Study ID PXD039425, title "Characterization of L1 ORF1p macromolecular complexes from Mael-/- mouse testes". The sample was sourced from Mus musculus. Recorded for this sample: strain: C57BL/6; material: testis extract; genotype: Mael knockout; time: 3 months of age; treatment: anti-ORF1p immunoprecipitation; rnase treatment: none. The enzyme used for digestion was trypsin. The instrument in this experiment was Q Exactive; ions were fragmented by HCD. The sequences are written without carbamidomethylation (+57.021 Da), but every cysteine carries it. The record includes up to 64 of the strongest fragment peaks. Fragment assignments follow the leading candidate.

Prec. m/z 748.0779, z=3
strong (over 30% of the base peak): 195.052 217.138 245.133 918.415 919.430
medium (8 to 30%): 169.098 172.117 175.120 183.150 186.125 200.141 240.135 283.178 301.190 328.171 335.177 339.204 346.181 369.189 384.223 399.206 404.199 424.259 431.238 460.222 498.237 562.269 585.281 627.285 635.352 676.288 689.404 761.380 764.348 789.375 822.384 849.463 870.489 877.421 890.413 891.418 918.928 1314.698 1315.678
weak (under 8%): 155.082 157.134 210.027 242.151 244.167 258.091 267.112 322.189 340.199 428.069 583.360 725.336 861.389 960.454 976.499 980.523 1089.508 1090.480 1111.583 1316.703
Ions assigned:
ion	m/z
y3+	335.177
y4+	498.237
y5+	627.285
y6+	764.348
y7+	877.421
y8+	976.499
y11+	1314.698
y15++	849.463
b2+	245.133
b3+	346.181
b3-H2O+	328.171
b4-H2O+	399.206
a2+	217.138
int KPG	283.178
int TAK	301.190
int PIQ	339.204
Rank 1: MITAKPGKTPIQVLHEYGMK - confident
Mass error: +4.7 ppm | Backbone bonds with an ion: 10 of 19 | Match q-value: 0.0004 | Organism: Mus musculus | Observed mass: 2241.212 Da | Residues whose order the peaks leave open: M1-I2, A4-K5, P6-T9, P10-Q12, G18-K20